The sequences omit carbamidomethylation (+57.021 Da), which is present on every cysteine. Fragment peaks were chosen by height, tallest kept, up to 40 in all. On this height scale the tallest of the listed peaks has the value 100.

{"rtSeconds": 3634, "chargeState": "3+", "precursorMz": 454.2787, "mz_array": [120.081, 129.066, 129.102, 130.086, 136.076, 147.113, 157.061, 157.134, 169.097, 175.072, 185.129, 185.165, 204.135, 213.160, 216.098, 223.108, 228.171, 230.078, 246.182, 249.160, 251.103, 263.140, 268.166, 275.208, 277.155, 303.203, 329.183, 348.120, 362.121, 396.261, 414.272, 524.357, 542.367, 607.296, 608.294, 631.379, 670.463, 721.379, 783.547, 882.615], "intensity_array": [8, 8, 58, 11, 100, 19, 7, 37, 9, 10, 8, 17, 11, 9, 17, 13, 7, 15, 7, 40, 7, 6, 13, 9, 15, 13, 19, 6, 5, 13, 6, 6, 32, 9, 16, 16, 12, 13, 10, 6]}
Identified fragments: 129.102 -> y1-H2O, 130.086 -> y1-NH3, 136.076 -> immonium Y, 147.113 -> y1, 175.072 -> a2, 268.166 -> int(PAV), 275.208 -> y2, 348.120 -> b3-H2O, 396.261 -> int(KPAV), 542.367 -> y5, 670.463 -> y6, 783.547 -> y7, 882.615 -> y8
ID: N[Deamidated]SYLVIKPAVKK (prob. 95%)
Mods: deamidation on N1
Molecular formula: C64H109N15O17
Intensity explained: 47%
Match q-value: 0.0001
Source protein: Large ribosomal subunit protein uL3 (rplC, Q8RIF5)
Protein's organism: Fusobacterium nucleatum

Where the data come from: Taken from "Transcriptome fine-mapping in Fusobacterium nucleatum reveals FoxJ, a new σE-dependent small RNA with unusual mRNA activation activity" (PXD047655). The sample comes from Fusobacterium nucleatum subsp. nucleatum ATCC 23726. Recorded for this sample: strain: ATCC 23726; material: cells; genome: NZ_CP028109.1. The proteins underwent trypsin digestion. Fragmentation: HCD; instrument: Orbitrap Fusion.